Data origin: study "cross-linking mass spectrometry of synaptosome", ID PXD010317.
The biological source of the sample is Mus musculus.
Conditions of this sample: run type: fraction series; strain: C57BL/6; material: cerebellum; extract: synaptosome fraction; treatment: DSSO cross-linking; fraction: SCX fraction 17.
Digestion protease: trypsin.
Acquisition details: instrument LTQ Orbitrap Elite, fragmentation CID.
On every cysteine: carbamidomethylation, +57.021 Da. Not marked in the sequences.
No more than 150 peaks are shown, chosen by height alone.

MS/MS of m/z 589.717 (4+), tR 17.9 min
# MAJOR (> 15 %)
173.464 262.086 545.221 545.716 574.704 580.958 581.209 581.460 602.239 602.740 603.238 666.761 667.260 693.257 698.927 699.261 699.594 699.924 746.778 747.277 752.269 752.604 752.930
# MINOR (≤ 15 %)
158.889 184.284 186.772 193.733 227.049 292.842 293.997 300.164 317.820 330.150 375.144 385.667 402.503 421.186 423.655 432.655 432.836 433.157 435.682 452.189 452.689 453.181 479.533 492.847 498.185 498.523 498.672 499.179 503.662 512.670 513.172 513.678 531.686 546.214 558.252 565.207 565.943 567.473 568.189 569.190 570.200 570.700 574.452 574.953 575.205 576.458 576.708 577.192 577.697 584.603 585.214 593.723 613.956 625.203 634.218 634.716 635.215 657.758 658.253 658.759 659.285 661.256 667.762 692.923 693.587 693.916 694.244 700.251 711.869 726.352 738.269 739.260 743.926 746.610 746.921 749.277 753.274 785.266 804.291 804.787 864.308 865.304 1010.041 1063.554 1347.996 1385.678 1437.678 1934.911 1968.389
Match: TCDKEDDCENGEDETHCNK (prob. 0.99)
Formula: C87H134N28O43S3
Calculated mass: 2354.8322 Da
Share of listed intensity explained: 64%
Cleavages seen: 11 of 18
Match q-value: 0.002
Protein match: Prolow-density lipoprotein receptor-related protein 1 (Lrp1, Q91ZX7)
Residues: 2715-2733
Protein's organism: Mus musculus
Observed mass: 2354.839 Da
Cleavage: one end was not made by the enzyme
Assigned peaks:
- 262.086: b2
- 330.150: y5++
- 375.144: b6++
- 385.667: y6-H2O++
- 421.186: y3
- 423.655: b7-H2O++
- 432.655: b7++
- 433.157: b7++ isotope
- 452.189: y7++
- 452.689: y7++ isotope
- 498.185: y12+++
- 498.523: y12+++ isotope
- 503.662: b8-H2O++
- 512.670: b8++
- 513.172: b8++ isotope
- 513.678: b8++ 2nd isotope
- 545.221: y9++
- 558.252: y4
- 568.189: b9-H2O++
- 577.192: b9++
- 577.697: b9++ isotope
- 585.214: precursor-H2O++++
- 593.723: y10-NH3++
- 602.239: y10++
- 602.740: y10++ isotope
- 603.238: y10++ 2nd isotope
- 625.203: b10-H2O++
- 634.218: b10++
- 634.716: b10++ isotope
- 635.215: b10++ 2nd isotope
- 657.758: y11-H2O++
- 658.253: y11-NH3++
- 658.759: y11-NH3++ isotope
- 659.285: y5
- 666.761: y11++
- 667.260: y11++ isotope
- 667.762: y11++ 2nd isotope
- 698.927: y17+++
- 699.261: y17+++ isotope
- 699.594: y17+++ 2nd isotope
- 699.924: y17+++ 3rd isotope
- 738.269: y12-NH3++
- 746.778: y12++
- 747.277: y12++ isotope
- 749.277: b6
- 752.269: y18+++
- 752.604: y18+++ isotope
- 804.291: y13++
- 804.787: y13++ isotope
- 864.308: b7
- 865.304: b7 isotope